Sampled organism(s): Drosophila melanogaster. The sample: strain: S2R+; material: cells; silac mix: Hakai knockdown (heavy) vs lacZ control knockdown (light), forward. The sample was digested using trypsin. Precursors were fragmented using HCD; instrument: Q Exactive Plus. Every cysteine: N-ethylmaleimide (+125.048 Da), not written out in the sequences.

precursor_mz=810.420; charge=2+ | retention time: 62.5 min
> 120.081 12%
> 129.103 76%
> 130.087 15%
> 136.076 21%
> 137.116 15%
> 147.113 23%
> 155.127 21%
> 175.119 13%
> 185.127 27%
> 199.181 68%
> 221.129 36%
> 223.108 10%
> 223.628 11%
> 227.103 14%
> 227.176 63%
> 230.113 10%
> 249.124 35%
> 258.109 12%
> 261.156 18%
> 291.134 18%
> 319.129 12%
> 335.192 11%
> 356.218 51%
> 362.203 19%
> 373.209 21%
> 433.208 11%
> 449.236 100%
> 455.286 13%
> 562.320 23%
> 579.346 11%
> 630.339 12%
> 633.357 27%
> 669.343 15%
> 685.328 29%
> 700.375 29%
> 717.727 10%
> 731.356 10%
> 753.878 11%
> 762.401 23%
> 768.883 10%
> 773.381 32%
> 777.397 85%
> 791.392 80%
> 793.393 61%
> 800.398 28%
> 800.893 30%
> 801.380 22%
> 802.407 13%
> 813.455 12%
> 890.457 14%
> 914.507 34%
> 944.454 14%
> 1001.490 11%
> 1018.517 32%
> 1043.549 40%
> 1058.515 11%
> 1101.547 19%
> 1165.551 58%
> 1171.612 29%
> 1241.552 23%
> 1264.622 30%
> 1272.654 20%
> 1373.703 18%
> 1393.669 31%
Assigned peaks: 147.113 -> y1 | 261.156 -> y2 | 362.203 -> y3 | 449.236 -> y4 | 562.320 -> y5 | 633.357 -> y6 | 762.401 -> y7 | 890.457 -> y8 | 1018.517 -> y9 | 1165.551 -> y10 | 1264.622 -> y11 | 1393.669 -> y12 | 753.878 -> y13 2+ | 227.176 -> b2 | 356.218 -> b3 | 455.286 -> b4 | 1058.515 -> b9 | 1171.612 -> b10 | 129.103 -> y1-H2O | 130.087 -> y1-NH3 | 1001.490 -> y9-NH3 | 1101.547 -> y10-CH4SO | 199.181 -> a2 | 373.209 -> internal-AIST
Likeliest peptide: ILEVM(ox)QQEAISTNK
P(correct): 0.99
PTMs: oxidation on M5
Molecular formula: C68H118N18O25S
Calculated mass: 1618.8236 Da
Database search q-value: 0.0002
Protein match: IGF-II mRNA-binding protein, isoform L (Imp, M9NF14)
Organism: Drosophila melanogaster
Observed mass: 1618.825 Da